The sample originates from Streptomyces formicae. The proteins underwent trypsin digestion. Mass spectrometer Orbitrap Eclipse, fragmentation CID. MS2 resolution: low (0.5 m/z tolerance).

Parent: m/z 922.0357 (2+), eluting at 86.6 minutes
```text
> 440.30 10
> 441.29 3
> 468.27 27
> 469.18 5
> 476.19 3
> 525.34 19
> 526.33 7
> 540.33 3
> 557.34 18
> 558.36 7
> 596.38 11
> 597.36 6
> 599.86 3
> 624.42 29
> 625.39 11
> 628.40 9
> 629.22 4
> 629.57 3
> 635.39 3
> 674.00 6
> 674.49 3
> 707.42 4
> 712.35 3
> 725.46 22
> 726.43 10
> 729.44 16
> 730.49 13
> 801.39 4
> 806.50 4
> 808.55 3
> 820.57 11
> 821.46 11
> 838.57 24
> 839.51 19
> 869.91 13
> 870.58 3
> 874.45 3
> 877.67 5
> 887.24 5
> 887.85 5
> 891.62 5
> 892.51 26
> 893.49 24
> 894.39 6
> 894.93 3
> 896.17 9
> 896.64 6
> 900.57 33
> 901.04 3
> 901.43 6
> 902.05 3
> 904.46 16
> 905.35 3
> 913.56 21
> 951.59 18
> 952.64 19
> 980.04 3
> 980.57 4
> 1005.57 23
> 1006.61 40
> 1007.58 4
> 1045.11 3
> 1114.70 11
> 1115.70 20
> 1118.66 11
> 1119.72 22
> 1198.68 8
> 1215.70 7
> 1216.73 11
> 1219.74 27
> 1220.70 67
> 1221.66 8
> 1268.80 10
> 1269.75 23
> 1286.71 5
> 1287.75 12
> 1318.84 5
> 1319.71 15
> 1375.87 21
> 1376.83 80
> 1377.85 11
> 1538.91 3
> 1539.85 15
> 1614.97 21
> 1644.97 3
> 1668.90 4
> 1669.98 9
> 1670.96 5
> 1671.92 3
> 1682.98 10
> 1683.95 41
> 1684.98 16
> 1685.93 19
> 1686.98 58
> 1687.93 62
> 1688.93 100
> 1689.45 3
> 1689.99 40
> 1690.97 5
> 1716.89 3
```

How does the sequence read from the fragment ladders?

Precursor: m/z 922.0357; charge: 2+; neutral mass: 1842.057 Da.

From the C-terminus, the y series, with water plus one proton (19.018) as its origin:
y 557.34: +538.32 = an unassigned stretch
y 628.40: +71.06 = A
y 729.44: +101.04 = T
y 892.51: +163.07 = Y
y 1005.57: +113.06 = L/I
y 1118.66: +113.09 = L/I
y 1219.74: +101.08 = T
y 1318.84: +99.10 = V
y 1375.87: +57.03 = G
The gap from the last y ion to the whole peptide (MH+) is 467.19, which corresponds to Y with the terminal +304.21

b ladder (N-terminus first), start = proton (1.007):
b1 468.27: +467.26 = Y with the terminal +304.21
b2 525.34: +57.07 = G
b3 624.42: +99.08 = V
b4 725.46: +101.04 = T
b5 838.57: +113.11 = L/I
b6 951.59: +113.02 = L/I
b7 1114.70: +163.11 = Y
b8 1215.70: +101.00 = T
b9 1286.71: +71.01 = A
b 1668.90: +382.19 = an unassigned stretch
Interval from the last b ion to the full peptide (MH+ less H2O): 156.15 = R

These singly charged ions give only part of the sequence: [TMTpro]-YGVTLLYTA<382.19>R. Each L may be isoleucine.

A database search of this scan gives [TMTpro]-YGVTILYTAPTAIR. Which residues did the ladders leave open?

Gap 382.19 -> PTAI (382.222)
The peptide's calculated mass is 1842.058 Da.

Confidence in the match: 99%
Assigned peaks:
557.34: y(5)+
628.40: y(6)+
729.44: y(7)+
892.51: y(8)+
1005.57: y(9)+
1118.66: y(10)+
1219.74: y(11)+
1318.84: y(12)+
1375.87: y(13)+
468.27: b(1)+
525.34: b(2)+
624.42: b(3)+
725.46: b(4)+
838.57: b(5)+
951.59: b(6)+
1114.70: b(7)+
1215.70: b(8)+
1286.71: b(9)+
1668.90: b(13)+
540.33: y(5)-NH3+
712.35: y(7)-NH3+
874.45: y(8)-H2O+
707.42: b(4)-H2O+
820.57: b(5)-H2O+
1268.80: b(9)-H2O+
1538.91: b(12)-NH3+
440.30: a(1)+
596.38: a(3)+
469.18: b(1)+ 13C
526.33: b(2)+ 13C
558.36: y(5)+ 13C
625.39: b(3)+ 13C
629.22: y(6)+ 13C
726.43: b(4)+ 13C